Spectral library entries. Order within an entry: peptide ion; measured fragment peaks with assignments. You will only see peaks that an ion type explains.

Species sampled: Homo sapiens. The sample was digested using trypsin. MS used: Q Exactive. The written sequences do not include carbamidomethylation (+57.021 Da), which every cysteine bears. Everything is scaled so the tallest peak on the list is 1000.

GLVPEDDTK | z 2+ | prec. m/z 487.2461
> 129.103 : 93 y_1-H2O
> 130.086 : 45 y_1-NH3
> 143.118 : 388 a_2
> 147.113 : 64 y_1
> 171.113 : 421 b_2
> 197.129 : 41 internal-VP
> 227.103 : 52 internal-PE
> 248.161 : 256 y_2
> 342.130 : 76 internal-PED
> 457.157 : 407 internal-PEDD
> 478.216 : 81 y_4
> 558.206 : 48 internal-PEDDT
> 607.257 : 160 y_5
> 686.302 : 48 y_6-H2O
> 704.310 : 1000 y_6
> 803.372 : 74 y_7
Confidence in the match: 99%